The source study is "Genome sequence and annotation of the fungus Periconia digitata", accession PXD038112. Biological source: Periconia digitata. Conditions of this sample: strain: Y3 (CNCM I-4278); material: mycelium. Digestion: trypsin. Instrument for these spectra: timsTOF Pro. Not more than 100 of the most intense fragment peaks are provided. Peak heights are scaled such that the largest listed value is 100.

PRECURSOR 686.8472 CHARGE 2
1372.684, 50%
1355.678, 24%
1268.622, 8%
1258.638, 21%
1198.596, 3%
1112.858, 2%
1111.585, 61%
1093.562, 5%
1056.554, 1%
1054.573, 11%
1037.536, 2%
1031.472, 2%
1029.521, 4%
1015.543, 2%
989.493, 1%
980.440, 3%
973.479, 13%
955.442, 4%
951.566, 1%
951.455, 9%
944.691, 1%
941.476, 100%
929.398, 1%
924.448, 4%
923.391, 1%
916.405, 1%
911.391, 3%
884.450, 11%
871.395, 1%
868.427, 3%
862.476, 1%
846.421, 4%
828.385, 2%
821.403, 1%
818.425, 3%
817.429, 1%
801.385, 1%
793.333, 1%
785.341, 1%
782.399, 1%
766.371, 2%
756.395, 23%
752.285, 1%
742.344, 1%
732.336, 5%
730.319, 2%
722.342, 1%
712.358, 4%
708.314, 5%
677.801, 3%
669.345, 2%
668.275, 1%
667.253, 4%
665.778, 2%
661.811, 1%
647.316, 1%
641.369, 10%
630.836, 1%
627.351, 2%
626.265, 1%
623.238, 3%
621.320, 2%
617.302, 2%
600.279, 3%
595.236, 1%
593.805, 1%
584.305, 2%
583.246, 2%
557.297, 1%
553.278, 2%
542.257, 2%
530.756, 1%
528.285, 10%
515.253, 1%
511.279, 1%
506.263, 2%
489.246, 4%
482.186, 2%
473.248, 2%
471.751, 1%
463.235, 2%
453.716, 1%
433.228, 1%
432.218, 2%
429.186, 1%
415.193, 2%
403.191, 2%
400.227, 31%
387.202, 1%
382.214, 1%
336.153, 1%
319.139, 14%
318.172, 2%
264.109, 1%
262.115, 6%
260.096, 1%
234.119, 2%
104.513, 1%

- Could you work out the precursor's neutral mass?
  1371.680 Da = 2 × (m/z − 1.00728).

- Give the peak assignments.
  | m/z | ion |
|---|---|
| 400.227 | y3 +PQR |
| 528.285 | y4 +Q |
| 641.369 | y5 +I |
| 756.395 | y6 +D |
| 884.450 | y7 +Q |
| 941.476 | y8 +G |
| 1054.573 | y9 +I |
| 1111.585 | y10 +G |
| 1258.638 | y11 +F |
| 262.115 | b2 +NF |
| 319.139 | b3 +G |
| 432.218 | b4 +I |
| 489.246 | b5 +G |
| 617.302 | b6 +Q |
| 732.336 | b7 +D |
| 973.479 | b9 +IQ |
| 1198.596 | b11 +PQ |
| 924.448 | y8-NH3 |
| 1037.536 | y9-NH3 |
| 1093.562 | y10-H2O |
| 621.320 | y11-NH3²⁺ |
| 415.193 | b4-NH3 |
| 600.279 | b6-NH3 |
| 828.385 | b8-NH3 |
| 1372.684 | parent |

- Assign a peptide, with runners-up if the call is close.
  NFGIGQDIQPQR [99%]

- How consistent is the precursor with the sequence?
  By calculation the m/z is 686.8520, which means an error of -7.0 ppm.